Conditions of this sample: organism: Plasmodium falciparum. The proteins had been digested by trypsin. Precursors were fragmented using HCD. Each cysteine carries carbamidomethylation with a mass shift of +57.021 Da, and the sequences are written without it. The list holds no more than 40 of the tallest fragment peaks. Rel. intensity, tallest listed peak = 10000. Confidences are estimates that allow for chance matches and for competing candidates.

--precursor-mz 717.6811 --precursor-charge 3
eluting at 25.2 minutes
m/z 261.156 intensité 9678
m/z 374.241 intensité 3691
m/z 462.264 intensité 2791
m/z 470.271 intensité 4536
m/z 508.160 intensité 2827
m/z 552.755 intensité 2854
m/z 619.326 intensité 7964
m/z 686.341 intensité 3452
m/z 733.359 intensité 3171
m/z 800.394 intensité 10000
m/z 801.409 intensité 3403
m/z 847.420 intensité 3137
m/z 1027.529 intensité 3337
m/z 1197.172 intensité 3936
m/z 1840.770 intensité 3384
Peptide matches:
#1 KNNITDNLNYNNNMNINK (99%)
Elemental formula: C88H143N29O32S
Precursor error: +1.9 ppm
Explained intensity: 72%
Bonds covered: 9 of 17
Stretches of unproven order: K1-I4, T5-D6, L8-N9, Y10-N11, M14-N15, N17-K18
Ions assigned:
m/z 261.156 intensité 9678 = y2
m/z 374.241 intensité 3691 = y3
m/z 462.264 intensité 2791 = unknown
m/z 470.271 intensité 4536 = b4
m/z 508.160 intensité 2827 = unknown
m/z 552.755 intensité 2854 = unknown
m/z 619.326 intensité 7964 = y5
m/z 686.341 intensité 3452 = b6
m/z 733.359 intensité 3171 = y6
m/z 800.394 intensité 10000 = b7
m/z 801.409 intensité 3403 = unknown
m/z 847.420 intensité 3137 = y7
m/z 1027.529 intensité 3337 = b9
m/z 1197.172 intensité 3936 = unknown
m/z 1840.770 intensité 3384 = unknown